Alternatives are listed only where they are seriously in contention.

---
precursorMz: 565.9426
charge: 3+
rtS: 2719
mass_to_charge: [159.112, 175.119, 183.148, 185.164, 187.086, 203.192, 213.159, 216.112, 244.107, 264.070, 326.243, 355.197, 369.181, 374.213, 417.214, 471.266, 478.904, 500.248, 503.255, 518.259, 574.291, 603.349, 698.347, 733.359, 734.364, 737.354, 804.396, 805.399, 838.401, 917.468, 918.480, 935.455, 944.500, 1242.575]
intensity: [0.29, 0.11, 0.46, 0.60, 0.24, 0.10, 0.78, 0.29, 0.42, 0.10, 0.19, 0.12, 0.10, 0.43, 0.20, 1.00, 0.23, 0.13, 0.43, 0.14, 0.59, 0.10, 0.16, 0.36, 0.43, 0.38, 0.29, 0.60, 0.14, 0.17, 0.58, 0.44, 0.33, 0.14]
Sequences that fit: {"GWPIGSYPTYAEAQR": 0.99}
PTMs: none | Explained intensity: 34% | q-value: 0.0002 | Measured neutral mass: 1694.806 Da
Explained peaks: 175.119 (y1), 374.213 (y3), 503.255 (y4), 574.291 (y5), 737.354 (y6), 369.181 (y6^2), 838.401 (y7), 935.455 (y8), 1242.575 (y11), 244.107 (b2), 216.112 (a2), 355.197 (int PIGS), 518.259 (int PIGSY)
Further peaks fit a co-eluting peptide: VLLAFDPGAAR (2+), giving 213.159 (b2), 326.243 (b3), 471.266 (y5), 733.359 (y7), 804.396 (y8)

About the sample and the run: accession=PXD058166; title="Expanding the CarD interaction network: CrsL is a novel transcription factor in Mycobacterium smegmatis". The sample comes from Mycolicibacterium smegmatis. FLAG pull-downs were used to find interaction partners of the essential transcription factor CarD and of ApeB in Mycobacterium smegmatis. Eluates from CarD-FLAG, ApeB-FLAG and untagged wild-type strains were analysed at exponential and stationary growth phase, one run each. Recorded for this sample: material: cells; genotype: wild type (untagged); time: stationary phase (24 h); medium: Middlebrook 7H9 with 0.2% glycerol and 0.05% Tween 80; extract: anti-FLAG immunoprecipitation eluate. Protein digestion was performed with trypsin. Acquisition details: instrument Orbitrap Fusion Lumos, fragmentation HCD.